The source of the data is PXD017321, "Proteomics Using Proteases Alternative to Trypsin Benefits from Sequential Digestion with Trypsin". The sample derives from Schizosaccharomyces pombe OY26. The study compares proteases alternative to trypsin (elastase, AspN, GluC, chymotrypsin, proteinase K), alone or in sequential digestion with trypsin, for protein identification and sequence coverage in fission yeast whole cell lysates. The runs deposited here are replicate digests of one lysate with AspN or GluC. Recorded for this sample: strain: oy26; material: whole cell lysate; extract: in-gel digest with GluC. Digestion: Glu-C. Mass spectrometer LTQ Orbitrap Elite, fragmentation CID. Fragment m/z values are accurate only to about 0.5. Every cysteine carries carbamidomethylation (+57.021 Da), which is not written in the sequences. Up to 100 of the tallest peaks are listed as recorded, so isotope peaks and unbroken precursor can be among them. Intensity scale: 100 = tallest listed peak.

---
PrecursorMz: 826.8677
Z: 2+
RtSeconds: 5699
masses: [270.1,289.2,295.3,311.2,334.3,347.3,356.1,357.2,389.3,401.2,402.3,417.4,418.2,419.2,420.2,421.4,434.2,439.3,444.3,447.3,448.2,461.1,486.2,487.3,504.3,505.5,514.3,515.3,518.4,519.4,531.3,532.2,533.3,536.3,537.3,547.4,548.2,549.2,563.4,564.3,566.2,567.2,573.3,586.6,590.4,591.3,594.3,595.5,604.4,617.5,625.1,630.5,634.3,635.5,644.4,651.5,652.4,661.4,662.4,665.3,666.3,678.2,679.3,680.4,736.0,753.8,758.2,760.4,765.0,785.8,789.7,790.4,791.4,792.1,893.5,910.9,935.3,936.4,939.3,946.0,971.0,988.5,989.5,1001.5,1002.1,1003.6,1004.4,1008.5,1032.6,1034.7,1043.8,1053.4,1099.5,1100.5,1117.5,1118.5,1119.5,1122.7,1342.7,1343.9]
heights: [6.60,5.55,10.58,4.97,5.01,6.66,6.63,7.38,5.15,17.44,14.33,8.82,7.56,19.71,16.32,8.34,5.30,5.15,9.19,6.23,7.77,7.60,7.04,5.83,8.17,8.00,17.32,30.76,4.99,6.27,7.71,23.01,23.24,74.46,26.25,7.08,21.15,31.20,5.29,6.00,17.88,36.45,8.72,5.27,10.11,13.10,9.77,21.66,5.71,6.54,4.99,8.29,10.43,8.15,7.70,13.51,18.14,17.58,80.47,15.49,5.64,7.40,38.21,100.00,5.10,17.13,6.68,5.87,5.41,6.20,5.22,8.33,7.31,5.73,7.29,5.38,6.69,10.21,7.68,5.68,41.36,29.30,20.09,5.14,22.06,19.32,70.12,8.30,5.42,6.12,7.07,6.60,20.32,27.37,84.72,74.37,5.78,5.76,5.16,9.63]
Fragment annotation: 311.2 [y2 +YE], 439.3 [y3 +Q], 536.3 [y4 +P], 665.3 [y5 +E], 893.5 [y7 +DL], 1008.5 [y8 +D], 532.2 [b6], 988.5 [b10], 1117.5 [b11 +E], 1342.7 [b13 +PQ], 514.3 [b6-H2O], 515.3 [b6-NH3], 1099.5 [b11-H2O], 1100.5 [b11-NH3], 504.3 [a6], 537.3 [y4 iso1], 666.3 [y5 iso1], 989.5 [b10 iso1], 1118.5 [b11 iso1]
Peptide call: NSAASTLDDLEPQYE (99%)
Modifications: none
Formula: C69H105N17O30
Share of listed intensity explained: 31%
Bonds covered: 7 of 14
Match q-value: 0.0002
Source protein: Vigilin 1 (vgl1, O59810)
Location: 294-308